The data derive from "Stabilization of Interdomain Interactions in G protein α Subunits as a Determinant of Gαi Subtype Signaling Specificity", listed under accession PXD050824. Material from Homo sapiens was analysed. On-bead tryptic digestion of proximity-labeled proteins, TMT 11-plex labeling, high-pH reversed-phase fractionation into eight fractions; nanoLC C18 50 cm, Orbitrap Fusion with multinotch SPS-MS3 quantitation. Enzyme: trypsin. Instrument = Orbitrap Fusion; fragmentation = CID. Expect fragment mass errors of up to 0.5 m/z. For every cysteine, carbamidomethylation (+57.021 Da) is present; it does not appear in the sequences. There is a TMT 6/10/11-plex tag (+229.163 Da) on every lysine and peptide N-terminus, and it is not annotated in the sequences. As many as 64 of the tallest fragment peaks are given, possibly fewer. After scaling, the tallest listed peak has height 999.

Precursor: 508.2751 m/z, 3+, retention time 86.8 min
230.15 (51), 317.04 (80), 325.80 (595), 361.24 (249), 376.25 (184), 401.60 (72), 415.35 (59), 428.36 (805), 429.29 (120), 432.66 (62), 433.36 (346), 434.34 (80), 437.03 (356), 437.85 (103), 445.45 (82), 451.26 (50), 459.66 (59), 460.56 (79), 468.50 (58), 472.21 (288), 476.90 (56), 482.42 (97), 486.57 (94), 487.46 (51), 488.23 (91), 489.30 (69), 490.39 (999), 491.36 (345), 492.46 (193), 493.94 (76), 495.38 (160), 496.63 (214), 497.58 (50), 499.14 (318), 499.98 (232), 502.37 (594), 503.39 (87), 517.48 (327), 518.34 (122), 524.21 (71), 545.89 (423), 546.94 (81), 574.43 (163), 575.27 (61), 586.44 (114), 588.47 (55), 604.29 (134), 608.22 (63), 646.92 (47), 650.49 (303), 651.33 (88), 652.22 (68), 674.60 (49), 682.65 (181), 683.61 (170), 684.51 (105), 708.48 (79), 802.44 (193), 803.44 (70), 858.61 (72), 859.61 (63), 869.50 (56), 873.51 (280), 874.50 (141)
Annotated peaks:
mz,ion
376.25,y1 +K
433.36,y2 +G
490.39,y3 +G
650.49,y4 +C
325.80,y4^2
361.24,y5^2 +A
460.56,y7^2 +PT
604.29,b3 +TWS
802.44,b5 +PT
873.51,b6 +A
437.03,b6^2
545.89,b8^2 +CG
574.43,b9^2 +G
415.35,y2-H2O
586.44,b3-H2O
428.36,b6-H2O^2
517.48,b7^2 or b2
502.37,p-H2O^3
434.34,y2 13C
491.36,y3 13C
651.33,y4 13C
803.44,b5 13C
874.50,b6 13C
Plausible peptides:
* TWSPTACGGK | confident
Modified residues: only the fixed ones; Elemental formula: C61[13C]8H109N15[15N]2O19S; Calculated monoisotopic mass: 1521.8015 Da; Explained intensity: 62%; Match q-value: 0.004; Protein: SH2 domain-containing adapter protein B (SHB, Q15464); Residues: 209-218; Organism: Homo sapiens